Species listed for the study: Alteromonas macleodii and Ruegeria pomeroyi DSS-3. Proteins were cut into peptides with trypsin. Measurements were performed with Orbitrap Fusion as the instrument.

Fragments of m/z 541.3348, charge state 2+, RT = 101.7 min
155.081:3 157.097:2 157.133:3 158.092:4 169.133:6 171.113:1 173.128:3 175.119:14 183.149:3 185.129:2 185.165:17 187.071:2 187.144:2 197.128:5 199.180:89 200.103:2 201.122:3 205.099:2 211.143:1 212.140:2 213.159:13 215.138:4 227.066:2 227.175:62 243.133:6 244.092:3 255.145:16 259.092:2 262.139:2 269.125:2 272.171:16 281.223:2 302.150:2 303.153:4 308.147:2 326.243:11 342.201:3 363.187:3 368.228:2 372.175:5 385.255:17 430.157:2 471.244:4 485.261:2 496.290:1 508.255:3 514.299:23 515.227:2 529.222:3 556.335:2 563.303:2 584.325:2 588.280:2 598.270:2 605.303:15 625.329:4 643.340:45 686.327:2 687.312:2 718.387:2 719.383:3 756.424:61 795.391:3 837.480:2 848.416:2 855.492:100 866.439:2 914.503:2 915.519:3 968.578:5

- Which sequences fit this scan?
  LIVLEELPR [confident]

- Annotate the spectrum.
  855.492 is y7 | 199.180 is a2 | 227.175 is b2 | 756.424 is y6 | 643.340 is y5 | 514.299 is y4 | 185.165 is IV-CO internal | 385.255 is y3 | 255.145 is y2-NH3 | 272.171 is y2 | 175.119 is y1 | 213.159 is IV internal | 326.243 is b3 | 243.133 is LE internal | 968.578 is y8 | 372.175 is LEE internal | 471.244 is VLEE internal | 215.138 is LE-CO internal | 625.329 is y5-H2O | 158.092 is y1-NH3 | 183.149 is LP-CO internal | 342.201 is VLE internal | 368.228 is y3-NH3 | 485.261 is LEEL internal | 259.092 is EE internal | 837.480 is y7-H2O | 496.290 is y4-H2O | 211.143 is LP internal
Further peaks fit a co-eluting peptide: DQEGVILATMTVTDK [z=3] - 244.092 is b2 | 262.139 is y2 | 363.187 is y3 | 430.157 is b4 | 529.222 is b5 | 563.303 is y5 | 795.391 is y7